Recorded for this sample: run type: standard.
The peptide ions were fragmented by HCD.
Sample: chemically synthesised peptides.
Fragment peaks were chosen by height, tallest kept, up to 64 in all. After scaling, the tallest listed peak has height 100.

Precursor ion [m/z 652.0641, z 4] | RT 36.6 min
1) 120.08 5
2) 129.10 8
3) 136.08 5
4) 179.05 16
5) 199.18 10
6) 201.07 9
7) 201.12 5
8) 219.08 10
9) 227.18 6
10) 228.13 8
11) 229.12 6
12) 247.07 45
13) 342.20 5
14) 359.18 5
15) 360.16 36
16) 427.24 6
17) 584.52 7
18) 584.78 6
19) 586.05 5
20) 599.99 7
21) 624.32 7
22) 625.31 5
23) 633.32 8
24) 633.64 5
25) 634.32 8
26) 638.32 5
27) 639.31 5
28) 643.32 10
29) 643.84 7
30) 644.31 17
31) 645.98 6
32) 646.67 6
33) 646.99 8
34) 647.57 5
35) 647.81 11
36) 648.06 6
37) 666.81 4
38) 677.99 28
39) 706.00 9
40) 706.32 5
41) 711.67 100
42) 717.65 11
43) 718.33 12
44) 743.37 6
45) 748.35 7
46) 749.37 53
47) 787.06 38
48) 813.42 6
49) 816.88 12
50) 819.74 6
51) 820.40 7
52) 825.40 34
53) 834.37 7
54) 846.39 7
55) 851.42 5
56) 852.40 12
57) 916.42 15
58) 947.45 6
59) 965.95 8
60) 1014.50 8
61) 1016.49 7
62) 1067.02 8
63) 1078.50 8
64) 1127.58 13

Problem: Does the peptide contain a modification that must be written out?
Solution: Yes. What should be reported: carbamidomethylation on C13 and carbamidomethylation on C22.

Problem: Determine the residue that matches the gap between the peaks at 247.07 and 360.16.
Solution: The spacing comes out at 113.09. That corresponds to leucine or isoleucine (L/I), residue mass 113.08.

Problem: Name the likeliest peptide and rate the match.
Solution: MDLLTTVQAHYTC[Carbamidomethyl]PKGAPAQSC[Carbamidomethyl]R, 99%

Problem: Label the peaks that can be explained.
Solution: 136.08 -> immonium Y, 199.18 -> internal LL-CO, 201.12 -> internal TV, 219.08 -> a2+, 227.18 -> internal LL, 228.13 -> internal VQ, 229.12 -> internal DL, 247.07 -> b2+, 342.20 -> internal DLL, 360.16 -> b3+, 644.31 -> y17+++, 647.81 -> p-NH3++++, 648.06 -> p-NH3++++ iso1, 666.81 -> y12++, 677.99 -> y18+++, 711.67 -> y19+++, 718.33 -> y6+, 748.35 -> y13++, 749.37 -> y20+++, 787.06 -> y21+++, 816.88 -> y14++, 825.40 -> y22+++, 846.39 -> y8+, 852.40 -> y15++, 916.42 -> y16++, 965.95 -> y17++, 1016.49 -> y18++

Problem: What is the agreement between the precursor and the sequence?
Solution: Theoretical m/z = 652.0635, thus error = +1.0 ppm.

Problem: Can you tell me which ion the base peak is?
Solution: The identity of the m/z 711.67 peak is y19+++: the last 19 residues (TTVQAHYTCPKGAPAQSCR), charge 3+.